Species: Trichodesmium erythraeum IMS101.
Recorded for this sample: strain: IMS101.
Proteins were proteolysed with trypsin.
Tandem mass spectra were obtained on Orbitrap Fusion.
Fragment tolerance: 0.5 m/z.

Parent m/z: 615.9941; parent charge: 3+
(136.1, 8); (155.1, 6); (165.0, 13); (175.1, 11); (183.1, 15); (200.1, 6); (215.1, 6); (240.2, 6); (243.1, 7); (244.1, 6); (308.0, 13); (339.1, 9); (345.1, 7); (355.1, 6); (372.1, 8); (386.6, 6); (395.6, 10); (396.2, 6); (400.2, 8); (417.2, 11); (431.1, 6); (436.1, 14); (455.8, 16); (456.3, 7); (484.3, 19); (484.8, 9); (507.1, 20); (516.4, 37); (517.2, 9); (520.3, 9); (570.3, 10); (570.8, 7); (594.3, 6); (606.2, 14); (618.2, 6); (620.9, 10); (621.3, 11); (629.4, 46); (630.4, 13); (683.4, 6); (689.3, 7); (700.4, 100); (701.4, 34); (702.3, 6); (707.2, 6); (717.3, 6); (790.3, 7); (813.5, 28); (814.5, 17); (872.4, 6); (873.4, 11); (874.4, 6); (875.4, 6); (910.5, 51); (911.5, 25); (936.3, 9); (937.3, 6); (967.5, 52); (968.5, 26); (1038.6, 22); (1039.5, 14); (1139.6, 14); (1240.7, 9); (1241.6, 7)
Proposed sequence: M[+15.9949]C[+57.0215]QAVTTAGPIAIVNKR 0.99
Modifications: oxidation on M1 and carbamidomethylation on C2; Molecular formula: C77H136N24O24S2; Monoisotopic mass: 1844.9601 Da; Share of listed intensity explained: 76%; Cleavages seen: 14 of 16; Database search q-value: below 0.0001; Residues whose order the peaks leave open: M1-C2, N15-K16
Fragment matches: 175.1 y1 | 308.0 b2 | 400.2 y3-NH3 | 417.2 y3 | 431.1 b8-H2O++ | 436.1 b3 | 455.8 y8++ | 484.3 y9++ | 507.1 b4 | 516.4 y4 | 520.3 y10++ | 570.3 y11++ | 606.2 b5 | 621.3 y12++ | 629.4 y5 | 630.4 y5 iso1 | 683.4 y6-NH3 | 689.3 b6-H2O | 700.4 y6 | 701.4 y6 iso1 | 707.2 b6 | 790.3 b7-H2O | 813.5 y7 | 814.5 y7 iso1 | 910.5 y8 | 911.5 y8 iso1 | 936.3 b9 | 937.3 b9 iso1 | 967.5 y9 | 968.5 y9 iso1 | 1038.6 y10 | 1039.5 y10 iso1 | 1139.6 y11 | 1240.7 y12 | 1241.6 y12 iso1